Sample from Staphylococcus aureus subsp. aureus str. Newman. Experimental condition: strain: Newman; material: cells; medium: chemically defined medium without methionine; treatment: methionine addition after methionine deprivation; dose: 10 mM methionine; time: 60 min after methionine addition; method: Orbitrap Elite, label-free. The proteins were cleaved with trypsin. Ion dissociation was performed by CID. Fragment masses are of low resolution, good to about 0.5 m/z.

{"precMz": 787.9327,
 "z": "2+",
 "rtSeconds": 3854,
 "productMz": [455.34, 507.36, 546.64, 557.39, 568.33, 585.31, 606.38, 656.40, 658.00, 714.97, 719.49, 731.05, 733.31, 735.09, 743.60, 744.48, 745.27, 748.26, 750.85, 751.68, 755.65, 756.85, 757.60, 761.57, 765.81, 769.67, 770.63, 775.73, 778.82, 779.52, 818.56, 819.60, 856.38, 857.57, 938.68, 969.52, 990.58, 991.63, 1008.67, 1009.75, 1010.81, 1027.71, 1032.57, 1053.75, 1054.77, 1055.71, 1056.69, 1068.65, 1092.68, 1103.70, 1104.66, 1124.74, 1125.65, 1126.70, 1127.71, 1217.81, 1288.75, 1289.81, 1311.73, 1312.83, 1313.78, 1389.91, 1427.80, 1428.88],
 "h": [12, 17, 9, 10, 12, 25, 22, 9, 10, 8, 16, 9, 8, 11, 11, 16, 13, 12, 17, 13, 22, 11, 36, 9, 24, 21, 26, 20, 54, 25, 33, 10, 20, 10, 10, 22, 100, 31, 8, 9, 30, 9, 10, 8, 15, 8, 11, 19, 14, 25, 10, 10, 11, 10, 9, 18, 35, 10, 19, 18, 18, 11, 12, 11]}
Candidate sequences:
1) [Carbamidomethyl]-KTANIGDVIVC[Carbamidomethyl]TVK, weak
2) K[Carbamidomethyl]TANIGDVIVC[Carbamidomethyl]TVK, very weak
Too few site-determining ions to place the modification firmly.
Observed mass: 1573.851 Da
What each peak is (best match): b(4)-NH3 455.34 | y(4) 507.36 | a(5) 557.39 | b(5)-NH3 568.33 | b(5) 585.31 | y(5) 606.38 | y(6) 719.49 | b(7) 757.60 | prec-H2O++ 778.82 | y(7) 818.56 | y(7) iso1 819.60 | b(9) 969.52 | y(9) 990.58 | y(9) iso1 991.63 | b(10) 1068.65 | y(10) 1103.70 | y(10) iso1 1104.66 | y(11) 1217.81 | y(12) 1288.75 | y(12) iso1 1289.81 | b(12)-H2O 1311.73 | b(12)-H2O iso1 1312.83 | y(13) 1389.91